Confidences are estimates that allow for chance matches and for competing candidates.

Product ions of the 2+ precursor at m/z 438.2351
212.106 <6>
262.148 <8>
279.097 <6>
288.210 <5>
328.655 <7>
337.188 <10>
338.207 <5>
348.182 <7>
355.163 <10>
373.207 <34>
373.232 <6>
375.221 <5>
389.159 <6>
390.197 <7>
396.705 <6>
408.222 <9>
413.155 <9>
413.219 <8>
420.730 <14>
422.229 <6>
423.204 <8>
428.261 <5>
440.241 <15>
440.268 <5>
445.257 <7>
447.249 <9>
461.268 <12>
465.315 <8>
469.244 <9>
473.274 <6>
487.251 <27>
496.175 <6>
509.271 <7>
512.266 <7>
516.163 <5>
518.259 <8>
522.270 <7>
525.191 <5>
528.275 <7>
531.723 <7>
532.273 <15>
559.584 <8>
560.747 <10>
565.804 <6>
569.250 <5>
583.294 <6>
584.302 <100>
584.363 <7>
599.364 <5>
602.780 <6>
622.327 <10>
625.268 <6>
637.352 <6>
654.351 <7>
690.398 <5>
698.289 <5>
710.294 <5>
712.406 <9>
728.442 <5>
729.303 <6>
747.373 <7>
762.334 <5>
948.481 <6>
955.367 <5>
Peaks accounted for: 373.207 is y3, 487.251 is y4, 584.302 is y5, 712.406 is y6, 469.244 is y4-H2O, 583.294 is b5-NH3
Putative peptide: YKPNPEK
Estimated confidence: 0.95
Alternatives: nothing close
Modifications: none
Elemental formula: C40H62N10O12
Calculated mass: 874.4549 Da
Error: +0.9 ppm
Bond coverage: 4 of 6
Neutral mass: 874.456 Da

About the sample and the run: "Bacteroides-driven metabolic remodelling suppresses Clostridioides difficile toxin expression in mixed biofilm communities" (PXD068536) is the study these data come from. The sample material stems from Phocaeicola dorei CL02T00C15. Experimental condition: strain: CL02T00C15; medium: SAB+ broth. Digestion enzyme: trypsin. Acquired on timsTOF Pro.